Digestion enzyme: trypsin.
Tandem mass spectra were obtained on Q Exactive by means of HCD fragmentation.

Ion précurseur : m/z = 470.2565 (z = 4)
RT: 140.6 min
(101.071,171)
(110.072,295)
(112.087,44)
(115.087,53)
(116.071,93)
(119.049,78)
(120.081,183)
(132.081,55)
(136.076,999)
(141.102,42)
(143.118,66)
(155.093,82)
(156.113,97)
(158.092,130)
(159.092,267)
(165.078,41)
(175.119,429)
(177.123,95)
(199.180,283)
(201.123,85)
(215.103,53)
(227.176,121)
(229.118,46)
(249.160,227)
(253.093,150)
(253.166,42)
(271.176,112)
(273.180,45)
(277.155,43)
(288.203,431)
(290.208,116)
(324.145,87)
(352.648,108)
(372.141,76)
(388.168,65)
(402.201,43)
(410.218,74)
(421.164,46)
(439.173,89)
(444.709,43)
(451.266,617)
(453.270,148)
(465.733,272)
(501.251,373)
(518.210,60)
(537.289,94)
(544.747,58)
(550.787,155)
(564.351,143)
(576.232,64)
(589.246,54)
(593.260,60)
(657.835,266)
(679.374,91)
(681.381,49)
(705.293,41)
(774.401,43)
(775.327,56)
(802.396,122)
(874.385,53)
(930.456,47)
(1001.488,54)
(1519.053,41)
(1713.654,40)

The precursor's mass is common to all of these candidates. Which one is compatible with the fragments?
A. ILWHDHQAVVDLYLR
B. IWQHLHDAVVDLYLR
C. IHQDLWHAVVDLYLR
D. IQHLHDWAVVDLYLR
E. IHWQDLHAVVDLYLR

The peptide is ILWHDHQAVVDLYLR (A). Matching the b and y ions to the spectrum gives 13 for A, 11 for B, 11 for C, 11 for D and 11 for E.

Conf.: very high
Fragment ions: 101.071 imm. Q | 110.072 imm. H | 112.087 imm. R-17 | 136.076 imm. Y | 158.092 y(1)-17 | 159.092 imm. W | 175.119 y(1) | 199.180 a(2) | 201.123 int DL-28 | 215.103 int VD | 227.176 b(2) | 229.118 int DL | 249.160 int LY-28 | 253.093 int HD | 271.176 y(2)-17 | 277.155 int LY | 288.203 y(2) | 324.145 int WH | 439.173 int WHD | 451.266 y(3) | 465.733 b(7)^2 | 501.251 b(8)^2 | 518.210 int HDHQ | 550.787 b(9)^2 | 564.351 y(4) | 576.232 int WHDH | 657.835 b(11)^2 | 679.374 y(5) | 774.401 a(6) | 802.396 b(6) | 930.456 b(7) | 1001.488 b(8)